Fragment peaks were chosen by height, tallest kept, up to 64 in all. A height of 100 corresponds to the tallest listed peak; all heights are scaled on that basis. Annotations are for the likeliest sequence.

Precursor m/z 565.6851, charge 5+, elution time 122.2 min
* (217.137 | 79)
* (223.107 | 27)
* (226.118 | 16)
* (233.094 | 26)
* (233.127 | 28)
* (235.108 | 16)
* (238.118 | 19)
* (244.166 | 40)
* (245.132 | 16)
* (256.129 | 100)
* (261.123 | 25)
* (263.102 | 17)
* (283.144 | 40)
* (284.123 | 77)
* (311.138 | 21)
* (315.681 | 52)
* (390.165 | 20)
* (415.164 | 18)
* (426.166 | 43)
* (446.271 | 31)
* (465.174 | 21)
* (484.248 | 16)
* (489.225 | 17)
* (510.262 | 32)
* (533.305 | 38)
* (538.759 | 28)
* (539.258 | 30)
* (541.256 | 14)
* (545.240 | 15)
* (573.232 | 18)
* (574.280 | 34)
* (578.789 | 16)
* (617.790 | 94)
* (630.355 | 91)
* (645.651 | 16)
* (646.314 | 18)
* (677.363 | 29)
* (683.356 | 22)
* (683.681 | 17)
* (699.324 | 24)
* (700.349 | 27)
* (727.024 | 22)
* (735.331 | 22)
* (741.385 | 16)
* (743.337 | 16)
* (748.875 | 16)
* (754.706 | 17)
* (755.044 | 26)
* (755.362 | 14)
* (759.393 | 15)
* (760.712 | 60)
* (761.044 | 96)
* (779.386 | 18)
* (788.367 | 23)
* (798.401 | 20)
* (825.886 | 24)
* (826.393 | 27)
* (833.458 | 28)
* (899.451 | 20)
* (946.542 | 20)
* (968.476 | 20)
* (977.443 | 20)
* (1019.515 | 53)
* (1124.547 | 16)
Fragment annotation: 446.271: y4+ | 533.305: y5+ | 630.355: y6+ | 315.681: y6++ | 759.393: y7+ | 1019.515: y9+ | 510.262: y9++ | 578.789: y10++ | 899.451: y15++ | 645.651: y16+++ | 683.356: y17+++ | 727.024: y18+++ | 760.712: y19+++ | 798.401: y20+++ | 646.314: b5+ | 741.385: y7-H2O+ | 283.144: b2-H2O+ | 284.123: b2-NH3+ | 415.164: b3-NH3+ | 826.393: b13-NH3++ | 390.165: int PYE | 484.248: int PSGNK | 761.044: y19+++ isotope
Suggested sequence: [+43.0058]-KEMITMLHYDLLHHPYEPSGNKK
Probability correct: 99%
Modified residues: carbamylation on the N-terminus
Chemical formula: C126H194N34O36S2
Theoretical neutral mass: 2823.3836 Da
Share of listed intensity explained: 42%
Backbone bonds with an ion: 12 of 22
Source protein: Cell division cycle 5-like protein (CDC5L, Q99459)
Location: 577-599
Taxon: Homo sapiens
Measured neutral mass: 2823.389 Da
Looks chimeric with: YFDFLSSYSAVNQGHC[+57.0215]HPK [z=4] - 244.166: y2+ | 311.138: b2+ | 426.166: b3+ | 541.256: y4+ | 573.232: b4+ | 735.331: y6+

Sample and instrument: Taxon: Homo sapiens. Sample conditions: strain: LoVo. The proteins underwent trypsin digestion. Fragmentation | HCD.